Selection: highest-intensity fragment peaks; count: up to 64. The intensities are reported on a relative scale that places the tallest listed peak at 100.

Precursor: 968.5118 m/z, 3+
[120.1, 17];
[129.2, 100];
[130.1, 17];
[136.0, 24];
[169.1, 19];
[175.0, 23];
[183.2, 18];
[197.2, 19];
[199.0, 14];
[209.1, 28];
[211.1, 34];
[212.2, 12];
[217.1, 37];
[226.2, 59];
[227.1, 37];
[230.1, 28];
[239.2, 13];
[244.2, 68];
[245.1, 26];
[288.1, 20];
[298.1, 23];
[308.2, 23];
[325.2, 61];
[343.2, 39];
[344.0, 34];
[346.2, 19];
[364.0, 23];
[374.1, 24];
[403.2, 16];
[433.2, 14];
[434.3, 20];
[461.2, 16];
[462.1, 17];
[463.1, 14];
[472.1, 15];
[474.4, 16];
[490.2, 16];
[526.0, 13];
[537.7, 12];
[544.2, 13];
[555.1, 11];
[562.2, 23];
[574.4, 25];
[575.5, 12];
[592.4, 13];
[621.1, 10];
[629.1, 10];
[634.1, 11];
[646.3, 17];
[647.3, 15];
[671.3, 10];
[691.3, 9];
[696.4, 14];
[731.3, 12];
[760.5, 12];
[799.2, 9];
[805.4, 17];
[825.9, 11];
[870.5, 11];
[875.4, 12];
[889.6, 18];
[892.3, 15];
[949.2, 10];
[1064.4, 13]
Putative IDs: {"DKVFSEVSPLYTPFTKPASLFSSSLR": "90%"}
Chemical formula: C135H207N31O40 | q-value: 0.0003 | Measured neutral mass: 2902.514 Da | Residues whose order the peaks leave open: D1-K2, S5-V7, P9-K16, P17-L20, F21-S22
Annotation: 244.2 b2, 325.2 b3-18, 226.2 b2-18, 343.2 b3, 136.0 imm. Y, 175.0 y1, 288.1 y2, 805.4 b7, 120.1 imm. F, 462.1 y4, 403.2 b7^2, 490.2 b4, 892.3 b8, 472.1 b4-18, 696.4 y6, 1064.4 y10, 875.4 b8-17

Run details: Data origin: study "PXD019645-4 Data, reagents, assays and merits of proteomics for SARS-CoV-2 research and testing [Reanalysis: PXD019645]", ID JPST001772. Protease for the digest: trypsin. Which instrument? Orbitrap Fusion Lumos. Fragment tolerance: 0.5 m/z.